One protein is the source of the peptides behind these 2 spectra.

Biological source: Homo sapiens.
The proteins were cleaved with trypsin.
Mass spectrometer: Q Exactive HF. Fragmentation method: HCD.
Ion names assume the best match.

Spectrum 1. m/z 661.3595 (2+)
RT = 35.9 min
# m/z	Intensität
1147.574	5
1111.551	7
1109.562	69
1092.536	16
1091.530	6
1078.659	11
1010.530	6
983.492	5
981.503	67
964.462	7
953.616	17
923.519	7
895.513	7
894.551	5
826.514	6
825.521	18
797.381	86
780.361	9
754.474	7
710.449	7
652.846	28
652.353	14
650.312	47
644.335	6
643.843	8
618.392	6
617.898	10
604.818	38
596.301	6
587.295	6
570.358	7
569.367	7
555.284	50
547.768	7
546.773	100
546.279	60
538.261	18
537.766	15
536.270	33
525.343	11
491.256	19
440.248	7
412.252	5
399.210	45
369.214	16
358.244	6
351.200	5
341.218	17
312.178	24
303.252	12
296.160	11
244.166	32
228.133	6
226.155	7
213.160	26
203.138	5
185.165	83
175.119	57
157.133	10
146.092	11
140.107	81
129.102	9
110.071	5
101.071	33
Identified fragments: y1 +R = 175.119, y2 +H = 312.178, y3 +S = 399.210, y4 +H = 536.270, y5 +N = 650.312, y6 +F = 797.381, y7 +K[+56.0262] = 981.503, y7++ = 491.256, y8 +Q = 1109.562, y8++ = 555.284, y9++ +V = 604.818, b2 +LV = 213.160, b3 +Q = 341.218, b4 +K[+56.0262] = 525.343, b7 +FNH = 923.519, y6-NH3 = 780.361, y8-NH3 = 1092.536, y8-H2O++ = 546.279, y8-NH3++ = 546.773, y9-NH3++ = 596.301, a2 = 185.165, a7 = 895.513, precursor-H2O++ = 652.353, precursor-NH3++ = 652.846, int(VQ) = 228.133, imm. Q = 101.071, imm. H = 110.071
Peptide: LVQK[+56.0262]FNHSHR [probable]

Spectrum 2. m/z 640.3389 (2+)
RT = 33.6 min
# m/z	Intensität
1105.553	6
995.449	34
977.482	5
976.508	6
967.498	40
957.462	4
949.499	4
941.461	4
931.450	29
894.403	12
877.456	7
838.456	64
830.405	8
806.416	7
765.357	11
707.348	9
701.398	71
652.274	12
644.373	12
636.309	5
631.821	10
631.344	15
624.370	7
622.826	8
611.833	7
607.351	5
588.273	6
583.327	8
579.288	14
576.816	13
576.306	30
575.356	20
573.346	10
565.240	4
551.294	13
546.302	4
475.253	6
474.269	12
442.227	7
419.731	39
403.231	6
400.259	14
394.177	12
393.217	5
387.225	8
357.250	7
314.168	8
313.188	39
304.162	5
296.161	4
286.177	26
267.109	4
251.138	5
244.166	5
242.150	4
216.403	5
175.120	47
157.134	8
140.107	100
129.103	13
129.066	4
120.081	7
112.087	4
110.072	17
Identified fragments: y1 +R = 175.120, y2 +E = 304.162, y3 +V = 403.231, y4 +A = 474.269, y6 +AV = 644.373, y7 +G = 701.398, y8 +H = 838.456, y8++ = 419.731, y9 +E = 967.498, y10++ +K[+56.0262] = 576.306, y11++ +A = 611.833, b2 +GA = 129.066, b3 +K[+56.0262] = 313.188, b4 +E = 442.227, b5 +H = 579.288, b6 +G = 636.309, b7 +A = 707.348, b8 +V = 806.416, b9 +A = 877.456, b11 +VE = 1105.553, y9-H2O++ = 475.253, b3-NH3 = 296.161, a5 = 551.294, precursor-H2O++ = 631.344, precursor-NH3++ = 631.821, int(AVA) = 242.150, int(EH) = 267.109, imm. H = 110.072, imm. R-NH3 = 112.087
Peptide: GAK[+56.0262]EHGAVAVER [probable]

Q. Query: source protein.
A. NSFL1 cofactor p47 (NSFL1C, Q9UNZ2).

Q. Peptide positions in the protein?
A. GAKEHGAVAVER (125-136), LVQKFNHSHR (308-317).

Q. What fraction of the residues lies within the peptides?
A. In residues: 22 of 370, or 6%.